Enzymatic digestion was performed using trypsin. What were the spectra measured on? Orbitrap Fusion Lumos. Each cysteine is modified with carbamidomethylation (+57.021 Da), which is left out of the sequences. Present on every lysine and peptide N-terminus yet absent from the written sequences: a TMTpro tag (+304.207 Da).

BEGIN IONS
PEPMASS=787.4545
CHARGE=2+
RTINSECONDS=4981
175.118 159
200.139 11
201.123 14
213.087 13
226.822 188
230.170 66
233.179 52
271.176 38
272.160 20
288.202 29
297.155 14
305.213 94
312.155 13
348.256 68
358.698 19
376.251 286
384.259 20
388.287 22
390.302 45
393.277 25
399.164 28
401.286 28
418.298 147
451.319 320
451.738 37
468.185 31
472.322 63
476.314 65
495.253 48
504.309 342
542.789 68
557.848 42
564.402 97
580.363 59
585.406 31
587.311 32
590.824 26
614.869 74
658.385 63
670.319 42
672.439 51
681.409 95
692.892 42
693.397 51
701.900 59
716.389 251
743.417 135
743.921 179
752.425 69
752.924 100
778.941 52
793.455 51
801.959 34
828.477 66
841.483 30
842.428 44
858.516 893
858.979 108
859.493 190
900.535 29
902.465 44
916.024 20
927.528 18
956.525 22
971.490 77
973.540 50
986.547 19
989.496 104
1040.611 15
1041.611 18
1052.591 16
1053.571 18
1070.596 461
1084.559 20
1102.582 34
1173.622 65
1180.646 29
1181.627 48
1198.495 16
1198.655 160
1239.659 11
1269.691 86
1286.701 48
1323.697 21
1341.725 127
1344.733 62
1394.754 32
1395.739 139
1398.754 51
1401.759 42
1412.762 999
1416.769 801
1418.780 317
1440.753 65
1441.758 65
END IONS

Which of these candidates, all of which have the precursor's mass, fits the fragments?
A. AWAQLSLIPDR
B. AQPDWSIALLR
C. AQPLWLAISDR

Selected: B, AQPDWSIALLR. Looking at matched b and y ions, we get 3 for A, 18 for B and 7 for C.

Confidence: 99%
Labelled peaks: 175.118 y1; 271.176 y2-NH3; 272.160 internal-SIA; 288.202 y2; 305.213 cleaved tag; 348.256 a1; 376.251 b1; 384.259 y3-NH3; 399.164 internal-PDW; 401.286 y3; 472.322 y4; 476.314 a2; 504.309 b2; 585.406 y5; 590.824 y10-H2O²⁺; 670.319 internal-PDWSIA; 672.439 y6; 716.389 b4; 778.941 parent-NH3²⁺; 841.483 y7-NH3; 858.516 y7; 902.465 b5; 956.525 y8-NH3; 971.490 b6-H2O; 973.540 y8; 989.496 b6; 1052.591 y9-H2O; 1053.571 y9-NH3; 1070.596 y9; 1102.582 b7; 1173.622 b8; 1180.646 y10-H2O; 1181.627 y10-NH3; 1198.655 y10; 1286.701 b9